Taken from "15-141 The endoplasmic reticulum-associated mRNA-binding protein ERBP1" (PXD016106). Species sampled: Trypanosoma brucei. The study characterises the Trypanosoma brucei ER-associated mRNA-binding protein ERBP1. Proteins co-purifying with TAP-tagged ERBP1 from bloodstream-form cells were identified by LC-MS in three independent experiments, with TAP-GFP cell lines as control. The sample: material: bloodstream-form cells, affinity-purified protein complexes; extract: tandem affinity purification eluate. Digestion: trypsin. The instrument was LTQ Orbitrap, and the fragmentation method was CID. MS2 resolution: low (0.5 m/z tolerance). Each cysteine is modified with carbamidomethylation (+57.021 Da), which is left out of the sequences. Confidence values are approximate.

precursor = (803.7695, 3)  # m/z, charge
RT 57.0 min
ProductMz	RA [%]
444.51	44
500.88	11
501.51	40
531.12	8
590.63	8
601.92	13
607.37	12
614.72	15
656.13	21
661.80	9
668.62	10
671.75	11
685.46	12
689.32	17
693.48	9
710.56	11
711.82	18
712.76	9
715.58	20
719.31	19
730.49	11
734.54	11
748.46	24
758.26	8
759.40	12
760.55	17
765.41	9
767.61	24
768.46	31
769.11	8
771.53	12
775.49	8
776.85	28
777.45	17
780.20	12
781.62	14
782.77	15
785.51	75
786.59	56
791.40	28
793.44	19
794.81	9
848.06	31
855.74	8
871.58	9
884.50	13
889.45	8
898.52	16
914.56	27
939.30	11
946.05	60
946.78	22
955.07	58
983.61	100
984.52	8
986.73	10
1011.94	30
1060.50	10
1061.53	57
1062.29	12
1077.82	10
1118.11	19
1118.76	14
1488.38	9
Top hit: EPFRGVNPDEAVALGAATLGGVLR
Estimated confidence: 90%
Not ruled out: none
PTMs: none
Calculated mass: 2408.2812 Da
Protein: Heat shock 70 kDa protein, mitochondrial, putative (Tb06.4F7.750, Q585X3)
Protein's organism: Trypanosoma brucei
Measured neutral mass: 2408.287 Da
Stretches of unproven order: E1-L14, G15-A17, G21-V22
Marked peaks: y4+ 444.51; y5+ 501.51; y6+ 614.72; y7+ 715.58; y10+ 914.56; b17++ 848.06; b18++ 898.52; b19++ 955.07; b20++ 983.61; b22++ 1061.53; b23++ 1118.11; b19-H2O++ 946.05